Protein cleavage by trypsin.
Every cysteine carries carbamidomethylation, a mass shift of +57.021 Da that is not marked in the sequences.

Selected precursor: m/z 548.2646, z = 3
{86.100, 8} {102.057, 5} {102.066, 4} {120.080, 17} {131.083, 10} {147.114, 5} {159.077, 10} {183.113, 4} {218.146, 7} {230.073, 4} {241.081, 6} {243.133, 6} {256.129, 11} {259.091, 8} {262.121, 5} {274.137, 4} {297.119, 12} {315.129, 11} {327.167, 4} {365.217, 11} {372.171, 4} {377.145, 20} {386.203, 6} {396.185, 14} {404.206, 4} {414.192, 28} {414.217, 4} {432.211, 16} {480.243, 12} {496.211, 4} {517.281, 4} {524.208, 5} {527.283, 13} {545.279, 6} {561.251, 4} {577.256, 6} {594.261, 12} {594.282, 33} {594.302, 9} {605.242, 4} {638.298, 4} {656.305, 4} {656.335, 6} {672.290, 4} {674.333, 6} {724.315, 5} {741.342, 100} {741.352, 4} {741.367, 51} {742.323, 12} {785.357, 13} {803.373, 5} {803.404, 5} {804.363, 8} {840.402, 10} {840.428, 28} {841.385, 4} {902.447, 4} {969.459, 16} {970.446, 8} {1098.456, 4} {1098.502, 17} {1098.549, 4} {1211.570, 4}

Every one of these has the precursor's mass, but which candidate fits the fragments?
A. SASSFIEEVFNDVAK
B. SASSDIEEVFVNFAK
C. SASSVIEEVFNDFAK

C, sequence SASSVIEEVFNDFAK. b and y ion matches: 4 for A, 6 for B and 15 for C.

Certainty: high, 99%
Peak assignments: y_1 147.114, y_2 218.146, y_3 365.217, y_3^2 183.113, y_4 480.243, y_5 594.282, y_6 741.352, y_7 840.428, y_8 969.459, y_9 1098.502, b_2 159.077, b_5 432.211, b_7 674.333, b_8 803.373, b_9 902.447, y_5-NH3 577.256, b_4-H2O 315.129, b_5-H2O 414.192, b_6-H2O 527.283, b_7-H2O 656.335, b_8-H2O 785.357, a_2 131.083, int(EE-H2O) 241.081, int(IE) 243.133, int(SSV-H2O) 256.129, int(EE) 259.091, int(SSV) 274.137, int(FND) 377.145, int(FNDF) 524.208, immonium F 120.080